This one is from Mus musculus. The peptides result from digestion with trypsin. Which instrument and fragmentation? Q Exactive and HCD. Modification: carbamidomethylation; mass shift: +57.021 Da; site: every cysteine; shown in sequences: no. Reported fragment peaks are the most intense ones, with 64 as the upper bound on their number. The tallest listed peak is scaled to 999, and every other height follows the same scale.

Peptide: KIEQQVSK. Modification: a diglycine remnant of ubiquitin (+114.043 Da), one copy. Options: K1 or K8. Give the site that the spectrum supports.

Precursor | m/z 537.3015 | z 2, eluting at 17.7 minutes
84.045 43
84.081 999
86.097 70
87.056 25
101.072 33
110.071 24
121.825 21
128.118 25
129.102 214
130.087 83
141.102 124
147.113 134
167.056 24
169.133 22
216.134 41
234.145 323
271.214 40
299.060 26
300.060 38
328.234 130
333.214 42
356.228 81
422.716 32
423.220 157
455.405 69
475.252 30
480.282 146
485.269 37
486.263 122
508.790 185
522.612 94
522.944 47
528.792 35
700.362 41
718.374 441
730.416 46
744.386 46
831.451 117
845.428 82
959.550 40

Fits K1, not K8: y1 at 147.113, y2 at 234.145 and y6 at 718.374. So it is K1: K[+114.0429]IEQQVSK.

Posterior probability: 99%
Fragment assignments: immonium E-H2O 84.045, immonium K-NH3 84.081, immonium L/I 86.097, immonium Q 101.072, y1-H2O 129.102, y1-NH3 130.087, y1 147.113, y2-H2O 216.134, y2 234.145, a2 328.234, y3 333.214, b2 356.228, b3 485.269, parent-NH3^2+ 528.792, y6-H2O 700.362, y6 718.374, y7 831.451